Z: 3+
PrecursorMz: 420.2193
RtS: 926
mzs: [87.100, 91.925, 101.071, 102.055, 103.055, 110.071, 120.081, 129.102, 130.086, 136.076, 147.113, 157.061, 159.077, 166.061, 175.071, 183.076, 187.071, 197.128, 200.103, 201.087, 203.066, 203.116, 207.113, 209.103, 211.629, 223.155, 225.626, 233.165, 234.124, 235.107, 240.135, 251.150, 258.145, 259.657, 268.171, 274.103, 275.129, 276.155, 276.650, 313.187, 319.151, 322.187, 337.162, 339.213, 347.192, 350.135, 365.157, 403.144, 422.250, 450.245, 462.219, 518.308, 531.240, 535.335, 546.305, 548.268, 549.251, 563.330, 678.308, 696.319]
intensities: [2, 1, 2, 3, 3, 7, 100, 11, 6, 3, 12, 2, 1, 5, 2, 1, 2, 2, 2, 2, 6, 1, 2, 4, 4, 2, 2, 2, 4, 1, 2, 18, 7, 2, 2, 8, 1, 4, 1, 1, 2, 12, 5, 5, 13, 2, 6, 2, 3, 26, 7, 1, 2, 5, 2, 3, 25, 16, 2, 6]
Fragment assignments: 147.113 is y1 +K, 276.155 is y2 +Q[Deamidated], 347.192 is y3 +A, 462.219 is y4 +D, 549.251 is y5 +S, 275.129 is y5++, 696.319 is y6 +F, 251.150 is b2 +IH, 322.187 is b3 +A, 450.245 is b4 +Q, 225.626 is b4++, 563.330 is b5 +L, 129.102 is y1-H2O, 130.086 is y1-NH3, 258.145 is y2-H2O, 531.240 is y5-H2O, 678.308 is y6-H2O, 546.305 is b5-NH3, 223.155 is a2, 422.250 is a4, 535.335 is a5, 159.077 is internal DA-CO, 175.071 is internal SD-CO, 187.071 is internal DA, 200.103 is internal AQ, 201.087 is internal AQ[Deamidated], 203.066 is internal SD, 207.113 is internal FS-CO, 209.103 is internal HA, 235.107 is internal FS, 274.103 is internal SDA, 313.187 is internal AQL, 337.162 is internal HAQ, 350.135 is internal FSD, 403.144 is internal SDAQ[Deamidated], 101.071 is Imm-Q, 110.071 is Imm-H, 120.081 is Imm-F
Suggested sequence: IHAQLFSDAQ[Deamidated]K
Probability correct: 0.99
Competing matches: none close
Molecular formula: C56H87N15O18
Backbone bonds with an ion: 9 of 10
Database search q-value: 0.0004
Taxon: Acetivibrio thermocellus
Precursor neutral mass: 1257.636 Da
Stretches of unproven order: I1-H2

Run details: Sample details: organism: SEM1b microbial consortium (Ruminiclostridium thermocellum, Coprothermobacter proteolyticus, Methanothermobacter thermautotrophicus and others); material: cells from culture; medium: spruce cellulose medium; time: 13 h. Proteolysis was carried out with trypsin. Instrument: Q Exactive, HCD.